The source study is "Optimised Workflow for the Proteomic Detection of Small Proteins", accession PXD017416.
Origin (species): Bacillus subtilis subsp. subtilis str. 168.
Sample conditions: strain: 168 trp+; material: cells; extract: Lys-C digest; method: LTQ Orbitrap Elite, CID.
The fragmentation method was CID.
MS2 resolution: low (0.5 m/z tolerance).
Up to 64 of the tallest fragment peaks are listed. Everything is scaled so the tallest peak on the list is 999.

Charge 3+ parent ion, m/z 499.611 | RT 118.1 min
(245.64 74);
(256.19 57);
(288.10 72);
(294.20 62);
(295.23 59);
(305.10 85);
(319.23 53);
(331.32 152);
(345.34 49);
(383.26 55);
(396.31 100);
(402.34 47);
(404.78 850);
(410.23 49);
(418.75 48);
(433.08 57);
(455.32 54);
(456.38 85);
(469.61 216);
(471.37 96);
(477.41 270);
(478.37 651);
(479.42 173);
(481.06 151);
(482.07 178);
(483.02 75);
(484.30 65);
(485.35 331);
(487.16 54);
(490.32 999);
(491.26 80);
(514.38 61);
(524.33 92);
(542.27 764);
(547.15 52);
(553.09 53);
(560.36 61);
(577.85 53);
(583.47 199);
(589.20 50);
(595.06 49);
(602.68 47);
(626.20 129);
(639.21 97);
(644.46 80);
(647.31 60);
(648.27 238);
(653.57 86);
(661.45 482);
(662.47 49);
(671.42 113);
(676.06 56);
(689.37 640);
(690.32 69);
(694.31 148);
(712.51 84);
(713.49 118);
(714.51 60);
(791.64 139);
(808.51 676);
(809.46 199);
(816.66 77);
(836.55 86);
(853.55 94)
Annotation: y2 294.20, y4 490.32, y4^2 245.64, y5 661.45, y5^2 331.32, y6 808.51, y6^2 404.78, y7^2 478.37, y9^2 583.47, y10^2 648.27, b5 542.27, b6 689.37, b6^2 345.34, b7 836.55, b7^2 418.75, b11^2 676.06, b5-H2O 524.33, y4 13C 491.26, y5 13C 662.47, b6 13C 690.32, y6 13C 809.46
Leading candidate: TTEPLFFK[Carbamyl]PVFK
P(correct): 90%
Molecular formula: C74H109N15O18 | Intensity explained: 61% | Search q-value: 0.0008 | Species: Bacillus subtilis | Residues the ladder does not order: P4-L5, P9-V10